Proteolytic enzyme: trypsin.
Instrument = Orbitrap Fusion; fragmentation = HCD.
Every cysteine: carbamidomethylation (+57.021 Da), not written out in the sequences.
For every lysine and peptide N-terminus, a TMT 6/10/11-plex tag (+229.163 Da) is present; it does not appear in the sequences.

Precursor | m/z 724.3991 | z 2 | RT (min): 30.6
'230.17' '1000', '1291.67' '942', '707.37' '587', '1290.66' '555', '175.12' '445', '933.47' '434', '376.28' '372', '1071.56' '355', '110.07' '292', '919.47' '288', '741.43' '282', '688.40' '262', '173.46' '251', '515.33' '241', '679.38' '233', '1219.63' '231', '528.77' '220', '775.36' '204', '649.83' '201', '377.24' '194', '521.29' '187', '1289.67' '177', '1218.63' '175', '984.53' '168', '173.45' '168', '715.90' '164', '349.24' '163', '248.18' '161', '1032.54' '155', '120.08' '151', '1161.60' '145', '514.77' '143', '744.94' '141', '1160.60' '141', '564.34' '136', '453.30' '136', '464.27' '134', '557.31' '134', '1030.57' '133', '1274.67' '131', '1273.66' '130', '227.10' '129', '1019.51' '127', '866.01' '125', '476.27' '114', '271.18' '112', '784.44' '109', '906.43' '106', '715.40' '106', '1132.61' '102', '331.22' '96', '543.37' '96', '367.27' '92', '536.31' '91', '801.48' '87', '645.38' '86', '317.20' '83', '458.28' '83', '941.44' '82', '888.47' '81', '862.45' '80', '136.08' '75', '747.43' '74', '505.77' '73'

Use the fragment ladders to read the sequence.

The neutral mass is 1446.784 Da for the 2+ precursor at m/z 724.3991.

y-ion ladder, read starting at the C-terminus, from H2O plus a proton (19.018):
y1 175.12: +156.10 = R
y? 515.33: +340.21 = a gap that this step does not resolve
y? 741.43: +226.10 = maybe E + P; order not shown
y? 984.53: +243.10 = maybe D + Q, or E + N, or G + W; order not shown
y? 1071.56: +87.03 = S
Delta (MH+ - last y): 376.23 = F with the terminal +229.16

From the N-terminus, the b series, with one proton (1.007) as its origin:
b1 377.24: +376.23 = F with the terminal +229.16
b2 464.27: +87.03 = S
b3 521.29: +57.02 = G
b4 707.37: +186.08 = W
b6 933.47: +226.10 = maybe E + P; order not shown
b7 1032.54: +99.07 = V
b8 1160.60: +128.06 = Q
Whole peptide (MH+, less water) minus the last b ion: 269.18 = maybe L/I + R; order not shown

b 1160.60 plus y 175.12 differs from the neutral mass plus two protons by 113.08 = L/I

These singly charged ions give only part of the sequence: FSGW[226.10 Da]VQLR. Leu and Ile weigh the same, so both are written L.

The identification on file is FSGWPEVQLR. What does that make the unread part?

226.10 Da is PE, whose residues add up to 226.095.
Total: 1446.782 Da calculated, 1446.784 Da from the precursor.

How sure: 99%
Identified fragments:
m/z 175.12: y1 +R
m/z 515.33: y4 +VQL
m/z 741.43: y6 +PE
m/z 984.53: y8 +GW
m/z 1071.56: y9 +S
m/z 377.24: b1 +F
m/z 464.27: b2 +S
m/z 521.29: b3 +G
m/z 707.37: b4 +W
m/z 933.47: b6 +PE
m/z 1032.54: b7 +V
m/z 1160.60: b8 +Q
m/z 271.18: y2-NH3
m/z 349.24: a1
m/z 679.38: a4
m/z 715.40: precursor-H2O²⁺
m/z 120.08: F immonium
m/z 230.17: cleaved tag
m/z 715.90: precursor-H2O²⁺+i
m/z 1161.60: b8+i